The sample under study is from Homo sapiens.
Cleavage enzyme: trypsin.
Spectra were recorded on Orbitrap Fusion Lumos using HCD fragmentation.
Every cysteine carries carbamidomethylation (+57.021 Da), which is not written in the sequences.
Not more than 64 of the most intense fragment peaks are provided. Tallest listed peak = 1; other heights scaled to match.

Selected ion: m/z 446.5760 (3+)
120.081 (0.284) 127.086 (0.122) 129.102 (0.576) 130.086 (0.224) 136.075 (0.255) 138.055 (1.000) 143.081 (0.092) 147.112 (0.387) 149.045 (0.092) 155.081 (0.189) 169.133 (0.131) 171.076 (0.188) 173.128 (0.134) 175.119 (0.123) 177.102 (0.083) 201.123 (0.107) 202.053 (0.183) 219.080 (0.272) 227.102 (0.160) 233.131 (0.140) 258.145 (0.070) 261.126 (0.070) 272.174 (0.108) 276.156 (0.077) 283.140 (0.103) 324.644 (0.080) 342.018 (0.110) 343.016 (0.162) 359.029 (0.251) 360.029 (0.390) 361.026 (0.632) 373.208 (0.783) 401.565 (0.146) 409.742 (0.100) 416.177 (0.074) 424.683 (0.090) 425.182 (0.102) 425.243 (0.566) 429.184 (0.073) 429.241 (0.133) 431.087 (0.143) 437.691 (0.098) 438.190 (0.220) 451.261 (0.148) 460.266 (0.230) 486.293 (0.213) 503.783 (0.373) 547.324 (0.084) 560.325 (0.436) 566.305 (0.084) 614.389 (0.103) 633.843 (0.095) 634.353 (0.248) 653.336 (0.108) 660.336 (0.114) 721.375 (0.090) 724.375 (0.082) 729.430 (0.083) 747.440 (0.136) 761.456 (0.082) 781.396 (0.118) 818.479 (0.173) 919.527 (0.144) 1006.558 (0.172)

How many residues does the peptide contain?
Peptide length = 12 residues.

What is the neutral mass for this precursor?
A neutral mass of 1336.706 Da follows from (m/z − 1.00728) × 3.

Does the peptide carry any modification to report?
Yes, modified as follows: oxidation on M2 and deamidation on Q11.

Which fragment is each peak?
y1 +K at 147.112, y2 +Q[+0.9840] at 276.156, y3 +P at 373.208, y4 +I at 486.293, y5 +K at 614.389, y6 +F at 761.456, y7 +G at 818.479, y7^2 at 409.742, y8 +T at 919.527, y8^2 at 460.266, y9 +S at 1006.558, y9^2 at 503.783, y10^2 +L at 560.325, y11^2 +M[+15.9949] at 633.843, b2 +AM[+15.9949] at 219.080, y1-18 at 129.102, y1-17 at 130.086, y2-18 at 258.145, y8-18^2 at 451.261, b2-64 at 155.081, b7-64 at 660.336, p-64^3 at 425.243, Imm-F at 120.081

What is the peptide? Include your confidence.
AM[+15.9949]LSTGFKIPQ[+0.9840]K
Probability: 99%

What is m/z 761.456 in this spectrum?
Identity of m/z 761.456: y6 - the last 6 residues (FKIPQK), charge 1+.